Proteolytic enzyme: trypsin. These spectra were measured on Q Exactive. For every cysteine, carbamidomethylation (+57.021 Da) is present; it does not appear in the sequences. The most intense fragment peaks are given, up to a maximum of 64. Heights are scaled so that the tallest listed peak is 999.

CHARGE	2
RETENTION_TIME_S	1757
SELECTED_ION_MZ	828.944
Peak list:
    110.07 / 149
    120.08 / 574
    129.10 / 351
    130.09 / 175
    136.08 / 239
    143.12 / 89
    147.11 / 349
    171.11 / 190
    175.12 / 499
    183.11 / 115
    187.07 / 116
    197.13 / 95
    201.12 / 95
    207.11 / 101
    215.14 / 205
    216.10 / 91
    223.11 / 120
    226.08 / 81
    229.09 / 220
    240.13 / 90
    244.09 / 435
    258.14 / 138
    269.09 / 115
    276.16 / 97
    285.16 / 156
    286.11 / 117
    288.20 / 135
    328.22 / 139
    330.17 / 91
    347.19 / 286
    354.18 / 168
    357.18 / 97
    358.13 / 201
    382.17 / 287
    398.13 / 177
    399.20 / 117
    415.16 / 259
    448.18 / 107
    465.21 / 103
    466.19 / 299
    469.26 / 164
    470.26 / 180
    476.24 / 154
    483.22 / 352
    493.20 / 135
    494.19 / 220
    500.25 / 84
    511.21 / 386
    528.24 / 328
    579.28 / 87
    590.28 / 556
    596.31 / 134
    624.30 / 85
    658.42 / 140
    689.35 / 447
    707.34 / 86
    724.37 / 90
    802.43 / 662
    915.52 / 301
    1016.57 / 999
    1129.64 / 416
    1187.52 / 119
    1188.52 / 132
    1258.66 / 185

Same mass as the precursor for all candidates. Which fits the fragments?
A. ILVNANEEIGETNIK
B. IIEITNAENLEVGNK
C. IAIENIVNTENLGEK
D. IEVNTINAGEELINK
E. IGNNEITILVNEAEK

Pick E, IGNNEITILVNEAEK. How many b and y ions does each candidate match? 1 for A, 1 for B, 3 for C, 2 for D and 14 for E.

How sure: 0.99
Assigned peaks: y1 (147.11) | y2 (276.16) | y3 (347.19) | y4 (476.24) | y5 (590.28) | y6 (689.35) | y7 (802.43) | y8 (915.52) | y9 (1016.57) | y10 (1129.64) | b2 (171.11) | b3 (285.16) | b4 (399.20) | b5 (528.24) | y1-H2O (129.10) | y1-NH3 (130.09) | y2-H2O (258.14) | y3-NH3 (330.17) | b4-NH3 (382.17) | b5-NH3 (511.21) | b6-NH3 (624.30) | b7-H2O (724.37) | a2 (143.12) | a5 (500.25) | int IT-H2O (197.13) | int IT (215.14) | int NE-CO (216.10) | int NE-H2O (226.08) | int NN (229.09) | int NE (244.09) | int GNN (286.11) | int ITI (328.22) | int NEI (357.18) | int NNE (358.13) | int GNNE (415.16)